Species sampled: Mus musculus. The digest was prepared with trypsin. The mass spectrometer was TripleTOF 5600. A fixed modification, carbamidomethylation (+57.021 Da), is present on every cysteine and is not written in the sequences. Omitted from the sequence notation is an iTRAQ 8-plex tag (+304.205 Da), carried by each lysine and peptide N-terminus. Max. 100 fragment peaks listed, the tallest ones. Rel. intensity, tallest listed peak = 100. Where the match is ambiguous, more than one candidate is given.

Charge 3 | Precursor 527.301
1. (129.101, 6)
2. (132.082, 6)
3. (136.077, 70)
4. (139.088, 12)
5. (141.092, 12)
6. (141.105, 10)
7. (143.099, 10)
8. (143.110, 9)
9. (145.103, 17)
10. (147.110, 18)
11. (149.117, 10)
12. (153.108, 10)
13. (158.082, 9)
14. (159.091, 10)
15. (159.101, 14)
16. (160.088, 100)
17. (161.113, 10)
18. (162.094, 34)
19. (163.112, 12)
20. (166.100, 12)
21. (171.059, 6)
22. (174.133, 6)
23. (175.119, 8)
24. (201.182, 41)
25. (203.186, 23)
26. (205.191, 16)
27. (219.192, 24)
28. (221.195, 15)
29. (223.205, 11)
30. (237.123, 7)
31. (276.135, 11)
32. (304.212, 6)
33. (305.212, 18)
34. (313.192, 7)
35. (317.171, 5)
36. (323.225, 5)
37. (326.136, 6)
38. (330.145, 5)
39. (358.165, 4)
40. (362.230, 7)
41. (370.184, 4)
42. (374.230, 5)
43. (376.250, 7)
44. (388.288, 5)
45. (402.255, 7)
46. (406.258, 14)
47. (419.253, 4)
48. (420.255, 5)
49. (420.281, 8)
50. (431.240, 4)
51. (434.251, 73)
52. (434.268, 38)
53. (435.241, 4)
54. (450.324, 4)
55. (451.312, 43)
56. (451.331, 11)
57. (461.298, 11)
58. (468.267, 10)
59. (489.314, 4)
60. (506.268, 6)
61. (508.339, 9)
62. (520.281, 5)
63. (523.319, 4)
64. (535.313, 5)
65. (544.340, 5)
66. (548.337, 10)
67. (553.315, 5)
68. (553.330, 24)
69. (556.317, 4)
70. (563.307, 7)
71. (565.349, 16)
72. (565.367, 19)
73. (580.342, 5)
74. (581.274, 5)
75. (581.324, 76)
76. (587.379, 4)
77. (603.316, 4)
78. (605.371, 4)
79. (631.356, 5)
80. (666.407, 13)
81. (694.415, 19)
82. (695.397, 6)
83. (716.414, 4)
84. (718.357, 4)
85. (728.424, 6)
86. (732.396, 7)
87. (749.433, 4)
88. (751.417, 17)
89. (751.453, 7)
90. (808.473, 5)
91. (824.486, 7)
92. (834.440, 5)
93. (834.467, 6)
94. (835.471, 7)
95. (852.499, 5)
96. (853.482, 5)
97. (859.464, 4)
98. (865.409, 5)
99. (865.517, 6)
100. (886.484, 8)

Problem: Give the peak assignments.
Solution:
  451.312 y1 +K
  565.367 y2 +N
  728.424 y3 +Y
  886.484 y5 +GT
  434.251 b1 +E
  581.324 b2 +F
  694.415 b3 +L
  751.417 b4 +G
  548.337 y2-NH3
  435.241 y5-NH3 2+
  563.307 b2-H2O
  834.467 b5-H2O
  406.258 a1
  553.330 a2
  666.407 a3
  136.077 immonium Y
  305.212 cleaved tag

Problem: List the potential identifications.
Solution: EFLGTYNK (prob. 99%)